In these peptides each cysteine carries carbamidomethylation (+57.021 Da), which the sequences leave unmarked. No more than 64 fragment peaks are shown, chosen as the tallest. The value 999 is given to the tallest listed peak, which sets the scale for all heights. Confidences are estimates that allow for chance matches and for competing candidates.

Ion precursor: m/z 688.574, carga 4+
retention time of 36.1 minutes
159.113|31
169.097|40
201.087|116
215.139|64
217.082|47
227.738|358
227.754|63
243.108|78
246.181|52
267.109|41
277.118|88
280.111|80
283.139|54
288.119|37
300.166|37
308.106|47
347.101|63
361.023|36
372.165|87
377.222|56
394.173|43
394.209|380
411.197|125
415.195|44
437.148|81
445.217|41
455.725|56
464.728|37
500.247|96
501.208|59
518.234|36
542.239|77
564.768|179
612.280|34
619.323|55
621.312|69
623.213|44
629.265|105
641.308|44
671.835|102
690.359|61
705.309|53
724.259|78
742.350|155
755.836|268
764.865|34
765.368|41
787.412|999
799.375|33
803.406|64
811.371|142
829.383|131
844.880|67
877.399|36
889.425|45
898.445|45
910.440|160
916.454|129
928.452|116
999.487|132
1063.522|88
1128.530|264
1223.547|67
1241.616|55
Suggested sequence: AYHEQLSVAEITN[+0.9840]ACFEPANQMVK [probable]
Chemical formula: C119H183N31O40S2 | Calculated mass: 2750.2680 Da | Intensity explained: 85% | Cleavages seen: 18 of 23 | Order taken from the database: A1-H3, N13-A14, N20-Q21, V23-K24
Explained peaks: 169.097 -> internal PA, 201.087 -> internal AE, 215.139 -> internal IT, 217.082 -> internal TN[+0.9840], 243.108 -> internal NQ, 246.181 -> y2, 267.109 -> internal HE, 277.118 -> internal FE, 280.111 -> internal CF-CO, 283.139 -> internal PAN, 288.119 -> internal TN[+0.9840]A, 308.106 -> internal CF, 347.101 -> internal N[+0.9840]AC, 372.165 -> b3, 377.222 -> y3, 394.209 -> y7 2+, 411.197 -> internal PANQ, 415.195 -> b7 2+, 437.148 -> internal CFE, 455.725 -> b8-H2O 2+, 464.728 -> b8 2+, 500.247 -> b9 2+, 501.208 -> b4, 542.239 -> internal PANQM, 564.768 -> b10 2+, 612.280 -> y10 2+, 619.323 -> y5, 621.312 -> b11 2+, 629.265 -> b5, 641.308 -> internal PANQMV, 671.835 -> b12 2+, 690.359 -> y6, 705.309 -> y12 2+, 742.350 -> b6, 755.836 -> y13 2+, 764.865 -> b14 2+, 765.368 -> b14 2+ isotope, 787.412 -> y7, 811.371 -> b7-H2O, 829.383 -> b7, 844.880 -> b15 2+, 898.445 -> y8-H2O, 910.440 -> b8-H2O, 916.454 -> y8, 928.452 -> b8, 999.487 -> b9, 1063.522 -> y9, 1128.530 -> b10, 1223.547 -> y10, 1241.616 -> b11

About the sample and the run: Digestion protease: trypsin. Spectra were acquired by HCD fragmentation.